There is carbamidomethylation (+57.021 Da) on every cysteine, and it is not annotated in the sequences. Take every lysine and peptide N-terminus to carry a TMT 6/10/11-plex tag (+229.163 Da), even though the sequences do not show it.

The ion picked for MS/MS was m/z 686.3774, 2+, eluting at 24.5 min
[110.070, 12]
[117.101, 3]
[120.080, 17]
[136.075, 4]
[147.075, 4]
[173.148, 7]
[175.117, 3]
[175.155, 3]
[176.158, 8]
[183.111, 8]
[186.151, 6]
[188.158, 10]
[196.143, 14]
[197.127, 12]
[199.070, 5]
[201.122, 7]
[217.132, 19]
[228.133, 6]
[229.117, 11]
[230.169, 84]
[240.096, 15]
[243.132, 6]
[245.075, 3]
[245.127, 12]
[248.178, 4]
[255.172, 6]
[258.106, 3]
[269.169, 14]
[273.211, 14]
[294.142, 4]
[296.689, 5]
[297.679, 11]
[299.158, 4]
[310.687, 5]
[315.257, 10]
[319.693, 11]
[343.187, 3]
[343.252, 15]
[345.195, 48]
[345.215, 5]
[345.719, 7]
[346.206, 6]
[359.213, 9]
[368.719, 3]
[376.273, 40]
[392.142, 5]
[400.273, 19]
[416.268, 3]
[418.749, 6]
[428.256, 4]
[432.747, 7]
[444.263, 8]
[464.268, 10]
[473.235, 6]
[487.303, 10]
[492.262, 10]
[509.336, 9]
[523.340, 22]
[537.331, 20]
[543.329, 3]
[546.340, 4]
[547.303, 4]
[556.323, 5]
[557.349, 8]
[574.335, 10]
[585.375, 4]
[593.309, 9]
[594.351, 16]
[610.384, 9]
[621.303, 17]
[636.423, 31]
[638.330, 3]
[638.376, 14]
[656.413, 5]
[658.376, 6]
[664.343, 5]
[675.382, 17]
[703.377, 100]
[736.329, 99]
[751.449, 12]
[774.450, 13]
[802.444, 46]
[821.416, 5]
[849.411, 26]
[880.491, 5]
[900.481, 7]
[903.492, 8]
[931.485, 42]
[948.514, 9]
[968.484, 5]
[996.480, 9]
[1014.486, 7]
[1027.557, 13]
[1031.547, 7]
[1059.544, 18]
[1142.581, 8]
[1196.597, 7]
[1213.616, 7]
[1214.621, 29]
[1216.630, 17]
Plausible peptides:
1. DFEDLFK (99%)
Modifications: only the fixed ones
Molecular formula: C59[13C]8H100N10[15N]2O18
Monoisotopic mass: 1370.7488 Da
Precursor error: -6.2 ppm
Matched intensity: 36%
Bonds covered: 6 of 6
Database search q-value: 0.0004
Residues whose order the peaks leave open: none
Peak assignments: 120.080 is immonium F | 230.169 is intact tag | 345.195 is b1 | 376.273 is y1 | 392.142 is internal-FED | 464.268 is a2 | 492.262 is b2 | 523.340 is y2 | 593.309 is a3 | 621.303 is b3 | 636.423 is y3 | 736.329 is b4 | 751.449 is y4 | 821.416 is a5 | 849.411 is b5 | 880.491 is y5 | 968.484 is a6 | 996.480 is b6 | 1027.557 is y6

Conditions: Digestion of the proteins employed trypsin. Fragmentation was carried out by HCD.